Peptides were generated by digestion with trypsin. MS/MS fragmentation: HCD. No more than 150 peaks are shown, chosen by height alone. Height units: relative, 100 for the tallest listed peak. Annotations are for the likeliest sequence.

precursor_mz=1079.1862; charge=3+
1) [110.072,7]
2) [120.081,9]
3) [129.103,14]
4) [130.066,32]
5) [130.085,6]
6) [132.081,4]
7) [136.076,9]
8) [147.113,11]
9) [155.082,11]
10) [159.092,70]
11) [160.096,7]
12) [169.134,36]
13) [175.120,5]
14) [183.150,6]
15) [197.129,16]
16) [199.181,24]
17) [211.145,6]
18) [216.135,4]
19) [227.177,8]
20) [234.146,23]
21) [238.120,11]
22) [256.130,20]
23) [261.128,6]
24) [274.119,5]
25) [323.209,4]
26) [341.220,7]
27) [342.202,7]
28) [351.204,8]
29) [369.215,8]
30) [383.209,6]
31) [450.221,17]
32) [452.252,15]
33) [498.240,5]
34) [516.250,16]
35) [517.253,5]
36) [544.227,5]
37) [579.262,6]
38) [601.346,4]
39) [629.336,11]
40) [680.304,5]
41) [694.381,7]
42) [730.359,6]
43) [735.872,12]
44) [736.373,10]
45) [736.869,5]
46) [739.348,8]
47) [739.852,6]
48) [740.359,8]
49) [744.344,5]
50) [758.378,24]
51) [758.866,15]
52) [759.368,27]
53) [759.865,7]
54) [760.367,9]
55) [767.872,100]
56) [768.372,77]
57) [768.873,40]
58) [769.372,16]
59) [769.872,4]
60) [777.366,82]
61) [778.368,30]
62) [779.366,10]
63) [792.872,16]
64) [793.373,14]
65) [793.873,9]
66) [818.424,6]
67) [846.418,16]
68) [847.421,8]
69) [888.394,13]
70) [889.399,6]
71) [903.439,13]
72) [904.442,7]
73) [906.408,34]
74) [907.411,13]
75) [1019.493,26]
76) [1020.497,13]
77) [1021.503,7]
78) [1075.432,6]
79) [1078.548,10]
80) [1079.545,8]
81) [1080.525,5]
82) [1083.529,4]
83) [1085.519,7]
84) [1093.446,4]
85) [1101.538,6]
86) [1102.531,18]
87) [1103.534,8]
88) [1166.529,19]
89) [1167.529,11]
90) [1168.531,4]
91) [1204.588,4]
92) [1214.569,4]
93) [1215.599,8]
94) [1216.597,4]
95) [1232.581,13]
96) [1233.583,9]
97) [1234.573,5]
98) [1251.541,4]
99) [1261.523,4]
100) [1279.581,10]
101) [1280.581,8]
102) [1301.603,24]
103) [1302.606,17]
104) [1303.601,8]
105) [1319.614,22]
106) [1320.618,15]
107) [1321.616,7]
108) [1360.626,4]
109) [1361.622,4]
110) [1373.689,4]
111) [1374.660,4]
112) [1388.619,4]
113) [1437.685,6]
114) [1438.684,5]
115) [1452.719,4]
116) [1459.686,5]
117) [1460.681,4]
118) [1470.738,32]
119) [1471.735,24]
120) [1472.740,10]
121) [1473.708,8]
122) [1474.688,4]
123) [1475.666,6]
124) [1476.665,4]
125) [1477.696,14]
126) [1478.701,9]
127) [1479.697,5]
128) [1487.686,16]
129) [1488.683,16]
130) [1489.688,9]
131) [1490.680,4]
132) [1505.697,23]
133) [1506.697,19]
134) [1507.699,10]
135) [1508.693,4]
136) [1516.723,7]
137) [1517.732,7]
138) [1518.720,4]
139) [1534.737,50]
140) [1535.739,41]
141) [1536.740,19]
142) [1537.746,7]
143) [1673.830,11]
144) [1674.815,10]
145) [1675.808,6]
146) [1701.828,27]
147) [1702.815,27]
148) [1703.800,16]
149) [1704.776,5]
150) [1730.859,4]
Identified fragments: y1 147.113, y2 234.146, y4 450.221, y5 579.262, y7 777.366, y8 906.408, y9 1019.493, y10 1166.529, y13 1437.685, y14 1534.737, y14++ 767.872, y16 1730.859, b2 227.177, b3 342.202, b7 846.418, b8 903.439, b10 1101.538, b11 1232.581, b12 1319.614, b13 1505.697, b15 1701.828, y1-H2O 129.103, y1-NH3 130.085, y2-H2O 216.135, y8-H2O 888.394, y10-CH4SO 1102.531, y13-CH4SO 1373.689, y14-CH4SO 1470.738, y14-H2O 1516.723, y14-CH4SO++ 735.872, y14-H2O++ 758.866, b10-H2O 1083.529, b11-H2O 1214.569, b12-H2O 1301.603, b13-H2O 1487.686, b13-H2O++ 744.344, b14-H2O++ 792.872, a2 199.181, a7 818.424, a11 1204.588, a13 1477.696, a15 1673.830, internal GP 155.082, internal PV-CO 169.134, internal PV 197.129, internal GPT-H2O 238.120, internal GPT 256.130, internal LM(+15.99) 261.128, internal SW 274.119, internal PVPG 351.204, internal PGTL 369.215, internal WPV 383.209, internal PVPGT 452.252, internal PGTLM(+15.99) 516.250, internal PTESE 544.227, internal PGTLM(+15.99)I 629.336, Imm-H 110.072, Imm-F 120.081, Imm-Y 136.076, Imm-W 159.092, Imm-W isotope 160.096, internal PGTLM(+15.99) isotope 517.253, y14-CH4SO++ isotope 736.373, y14-CH4SO++ 2nd isotope 736.869, y14-H2O++ isotope 759.368, y14-H2O++ 2nd isotope 759.865, y14-H2O++ 3rd isotope 760.367, y14++ isotope 768.372, y14++ 2nd isotope 768.873, y14++ 3rd isotope 769.372, y7 isotope 778.368, y7 2nd isotope 779.366, b14-H2O++ isotope 793.373, b14-H2O++ 2nd isotope 793.873, b7 isotope 847.421, y8-H2O isotope 889.399, b8 isotope 904.442, y8 isotope 907.411, y9 isotope 1020.497, y9 2nd isotope 1021.503, y10-CH4SO isotope 1103.534, y10 isotope 1167.529, y10 2nd isotope 1168.531, b11 isotope 1233.583, b12-H2O isotope 1302.606, b12-H2O 2nd isotope 1303.601, b12 isotope 1320.618, b12 2nd isotope 1321.616, y13 isotope 1438.684, y14-CH4SO isotope 1471.735, y14-CH4SO 2nd isotope 1472.740, a13 isotope 1478.701, a13 2nd isotope 1479.697, b13-H2O isotope 1488.683, b13-H2O 2nd isotope 1489.688, b13-H2O 3rd isotope 1490.680, b13 isotope 1506.697, b13 2nd isotope 1507.699, b13 3rd isotope 1508.693, y14-H2O isotope 1517.732, y14 isotope 1535.739, y14 2nd isotope 1536.740, y14 3rd isotope 1537.746
Best hit: LIDYGFHGPTMSWPVPGTLM(+15.99)IEPTESESK
Estimated confidence: 0.99
Mods: oxidation on M20 | Molecular formula: C146H219N33O46S2 | Bonds covered: 18 of 28 | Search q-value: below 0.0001 | Order not shown by the fragments: Y4-H7, P9-T10, P14-V15, G17-L19, P23-T24, S26-E27